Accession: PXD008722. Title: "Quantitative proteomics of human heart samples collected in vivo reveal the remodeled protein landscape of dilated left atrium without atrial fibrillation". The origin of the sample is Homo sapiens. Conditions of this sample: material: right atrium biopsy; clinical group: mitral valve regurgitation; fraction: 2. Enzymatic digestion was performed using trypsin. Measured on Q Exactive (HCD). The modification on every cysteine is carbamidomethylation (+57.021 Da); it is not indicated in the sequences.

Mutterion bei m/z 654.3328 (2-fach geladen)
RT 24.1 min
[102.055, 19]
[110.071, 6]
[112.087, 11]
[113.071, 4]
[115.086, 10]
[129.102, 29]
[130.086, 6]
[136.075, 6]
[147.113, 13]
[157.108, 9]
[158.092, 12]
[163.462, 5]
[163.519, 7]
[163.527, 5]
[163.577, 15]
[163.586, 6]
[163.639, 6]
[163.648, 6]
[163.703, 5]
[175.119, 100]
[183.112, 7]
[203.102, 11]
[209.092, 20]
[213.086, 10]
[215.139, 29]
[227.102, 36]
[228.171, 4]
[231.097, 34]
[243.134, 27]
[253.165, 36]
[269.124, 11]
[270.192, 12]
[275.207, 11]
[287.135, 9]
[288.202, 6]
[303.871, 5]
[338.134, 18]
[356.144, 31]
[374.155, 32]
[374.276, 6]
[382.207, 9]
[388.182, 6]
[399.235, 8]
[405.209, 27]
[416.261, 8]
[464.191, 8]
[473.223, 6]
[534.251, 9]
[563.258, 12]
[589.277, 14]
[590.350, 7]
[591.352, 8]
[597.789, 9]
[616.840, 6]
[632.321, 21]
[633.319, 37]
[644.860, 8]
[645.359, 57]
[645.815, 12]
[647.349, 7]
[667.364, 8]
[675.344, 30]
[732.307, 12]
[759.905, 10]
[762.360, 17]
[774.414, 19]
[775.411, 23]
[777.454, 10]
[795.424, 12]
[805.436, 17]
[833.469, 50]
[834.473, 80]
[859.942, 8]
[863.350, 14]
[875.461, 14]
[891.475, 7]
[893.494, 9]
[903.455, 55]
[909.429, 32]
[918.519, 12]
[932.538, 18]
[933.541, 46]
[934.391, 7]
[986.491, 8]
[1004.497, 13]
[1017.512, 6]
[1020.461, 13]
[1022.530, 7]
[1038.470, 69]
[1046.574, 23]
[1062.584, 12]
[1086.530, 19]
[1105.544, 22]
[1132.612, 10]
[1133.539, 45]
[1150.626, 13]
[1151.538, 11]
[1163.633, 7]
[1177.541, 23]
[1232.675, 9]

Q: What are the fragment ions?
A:
  102.06 immonium E
  112.09 immonium R-NH3
  157.11 y1-H2O
  158.09 y1-NH3
  175.12 y1
  253.17 b2-NH3
  270.19 b2
  287.14 y2-NH3
  382.21 b3-NH3
  388.18 y3-NH3
  399.24 b3
  405.21 y3
  534.25 y4
  589.28 y9-NH3^2
  597.79 y9^2
  633.32 y5
  645.82 parent-NH3^2
  647.35 a5
  675.34 b5
  762.36 y6
  774.41 b6
  875.46 a7
  903.46 b7
  909.43 y7
  986.49 b8-H2O
  1004.50 b8
  1020.46 y8-H2O
  1038.47 y8
  1105.54 a9
  1133.54 b9
  1177.54 y9-NH3

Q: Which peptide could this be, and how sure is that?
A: {"IREFEVETER": "99%"}

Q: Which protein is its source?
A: Colorectal mutant cancer protein (MCC, P23508), residues 393 to 402.